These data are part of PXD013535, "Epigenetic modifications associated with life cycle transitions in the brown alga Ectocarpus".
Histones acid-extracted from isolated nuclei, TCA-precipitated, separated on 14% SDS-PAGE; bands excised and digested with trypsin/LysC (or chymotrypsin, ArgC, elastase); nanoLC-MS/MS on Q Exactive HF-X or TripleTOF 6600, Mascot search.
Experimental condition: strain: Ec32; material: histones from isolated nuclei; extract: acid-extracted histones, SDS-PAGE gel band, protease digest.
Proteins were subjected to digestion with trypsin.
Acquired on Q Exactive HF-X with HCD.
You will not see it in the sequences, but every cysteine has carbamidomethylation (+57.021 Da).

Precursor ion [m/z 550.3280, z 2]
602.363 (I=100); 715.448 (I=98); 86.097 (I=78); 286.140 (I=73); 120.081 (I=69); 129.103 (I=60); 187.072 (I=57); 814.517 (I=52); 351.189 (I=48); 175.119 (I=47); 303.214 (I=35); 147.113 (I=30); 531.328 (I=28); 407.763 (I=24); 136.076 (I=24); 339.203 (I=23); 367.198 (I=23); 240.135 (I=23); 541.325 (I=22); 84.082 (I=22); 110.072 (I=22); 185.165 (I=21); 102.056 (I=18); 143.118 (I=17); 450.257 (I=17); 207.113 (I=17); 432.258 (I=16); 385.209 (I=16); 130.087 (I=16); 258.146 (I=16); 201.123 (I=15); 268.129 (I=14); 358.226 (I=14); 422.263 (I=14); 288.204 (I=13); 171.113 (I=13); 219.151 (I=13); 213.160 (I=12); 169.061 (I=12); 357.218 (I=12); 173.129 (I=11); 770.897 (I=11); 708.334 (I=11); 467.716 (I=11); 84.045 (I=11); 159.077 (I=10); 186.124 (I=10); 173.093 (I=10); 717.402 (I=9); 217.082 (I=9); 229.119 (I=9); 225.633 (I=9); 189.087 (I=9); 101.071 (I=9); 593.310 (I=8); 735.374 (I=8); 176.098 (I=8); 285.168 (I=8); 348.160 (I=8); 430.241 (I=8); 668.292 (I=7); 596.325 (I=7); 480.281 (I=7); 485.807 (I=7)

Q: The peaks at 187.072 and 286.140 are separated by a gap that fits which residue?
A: A residue mass of 99.068, that of valine (V), matches the observed gap of 99.068.

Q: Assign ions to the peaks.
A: 84.045: immonium E-H2O | 84.082: immonium K-NH3 | 86.097: immonium L/I | 102.056: a1 | 143.118: int(AV-CO) | 159.077: a2 | 169.061: b2-H2O | 171.113: int(AV) | 175.119: y1 | 185.165: int(VL-CO) | 187.072: b2 | 201.123: int(VE-CO) | 213.160: int(VL) | 229.119: int(VE) | 258.146: a3 | 268.129: b3-H2O | 286.140: b3 | 303.214: y2 | 358.226: y6++ | 367.198: b4-H2O | 385.209: b4 | 407.763: y7++ | 432.258: y3 | 480.281: b5-H2O | 485.807: y9++ | 531.328: y4 | 541.325: prec-H2O++ | 602.363: y5 | 715.448: y6 | 814.517: y7

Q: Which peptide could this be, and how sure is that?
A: EGVVLAVEKR - 0.99

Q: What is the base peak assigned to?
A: m/z 602.363 is identified as y5, representing the last 5 residues (AVEKR), charge 1+.

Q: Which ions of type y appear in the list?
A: y1, y2, y3, y4, y5, y6, y7 and y9.